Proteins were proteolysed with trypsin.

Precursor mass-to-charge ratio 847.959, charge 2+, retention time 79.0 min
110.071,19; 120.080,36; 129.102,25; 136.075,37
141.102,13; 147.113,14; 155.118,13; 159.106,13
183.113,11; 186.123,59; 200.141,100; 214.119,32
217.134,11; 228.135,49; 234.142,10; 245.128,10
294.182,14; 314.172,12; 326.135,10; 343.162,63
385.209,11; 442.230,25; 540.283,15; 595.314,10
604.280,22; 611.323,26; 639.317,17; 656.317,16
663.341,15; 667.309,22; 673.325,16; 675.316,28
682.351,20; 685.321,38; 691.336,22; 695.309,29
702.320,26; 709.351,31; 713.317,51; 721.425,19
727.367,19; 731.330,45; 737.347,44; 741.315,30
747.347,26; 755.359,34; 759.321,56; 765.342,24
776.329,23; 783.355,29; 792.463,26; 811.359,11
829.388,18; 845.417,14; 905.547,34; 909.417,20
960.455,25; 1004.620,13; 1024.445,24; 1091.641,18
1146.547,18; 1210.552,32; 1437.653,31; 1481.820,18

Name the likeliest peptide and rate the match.
NVFDQSVLAFNLLSK (99%)

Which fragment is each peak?
imm. F 120.080; y1-H2O 129.102; y1 147.113; a2 186.123; b2 214.119; y2 234.142; b5 604.280; y6 721.425; y7 792.463; y8 905.547; y9 1004.620; y10 1091.641; y13 1481.820

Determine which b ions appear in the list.
b2 and b5.

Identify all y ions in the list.
y1, y2, y6, y7, y8, y9, y10 and y13.

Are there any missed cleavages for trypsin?
No site was missed.

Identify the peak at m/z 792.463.
mz=792.463; ion=y7; description=the last 7 residues (AFNLLSK), charge 1+